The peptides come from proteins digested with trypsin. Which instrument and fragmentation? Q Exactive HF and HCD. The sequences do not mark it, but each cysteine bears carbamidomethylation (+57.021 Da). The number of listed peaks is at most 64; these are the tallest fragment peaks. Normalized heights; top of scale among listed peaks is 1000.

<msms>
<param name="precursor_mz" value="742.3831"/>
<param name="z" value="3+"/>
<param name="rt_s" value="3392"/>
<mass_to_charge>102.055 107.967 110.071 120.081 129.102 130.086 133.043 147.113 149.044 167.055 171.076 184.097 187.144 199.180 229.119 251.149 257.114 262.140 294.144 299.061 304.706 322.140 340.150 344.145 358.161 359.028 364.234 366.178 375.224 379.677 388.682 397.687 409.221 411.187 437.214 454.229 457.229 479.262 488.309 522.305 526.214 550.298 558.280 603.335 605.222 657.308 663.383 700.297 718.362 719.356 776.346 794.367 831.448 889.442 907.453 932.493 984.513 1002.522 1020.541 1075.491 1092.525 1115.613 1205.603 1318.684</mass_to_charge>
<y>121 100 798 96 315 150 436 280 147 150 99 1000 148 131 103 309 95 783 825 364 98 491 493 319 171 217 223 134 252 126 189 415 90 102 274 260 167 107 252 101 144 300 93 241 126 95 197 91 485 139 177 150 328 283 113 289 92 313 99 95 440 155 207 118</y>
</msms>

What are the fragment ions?
| m/z | ion |
|---|---|
| 102.055 | a(1) |
| 110.071 | H immonium |
| 129.102 | y(1)-H2O |
| 130.086 | y(1)-NH3 |
| 133.043 | C(cam) immonium |
| 147.113 | y(1) |
| 229.119 | internal DI |
| 251.149 | internal IH |
| 262.140 | y(2) |
| 340.150 | b(2)-H2O |
| 344.145 | internal IDD |
| 358.161 | b(2) |
| 364.234 | internal IHL |
| 366.178 | internal DIH |
| 375.224 | y(3) |
| 388.682 | b(6)-H2O++ |
| 397.687 | b(6)++ |
| 411.187 | b(3)-H2O |
| 437.214 | internal ADIH |
| 454.229 | b(7)++ |
| 457.229 | internal IDDL |
| 479.262 | internal DIHL |
| 488.309 | y(4) |
| 526.214 | b(4)-H2O |
| 603.335 | y(5) |
| 657.308 | b(5) |
| 718.362 | y(6) |
| 794.367 | b(6) |
| 831.448 | y(7) |
| 889.442 | b(7)-H2O |
| 907.453 | b(7) |
| 932.493 | y(8) |
| 1002.522 | b(8)-H2O |
| 1020.541 | b(8) |
| 1075.491 | y(9)-NH3 |
| 1092.525 | y(9) |
| 1115.613 | b(9)-H2O |
| 1205.603 | y(10) |
| 1318.684 | y(11) |

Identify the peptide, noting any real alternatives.
#1 EK[Succinyl]ADIHLLICTIDDLIDK (near certain, 99%)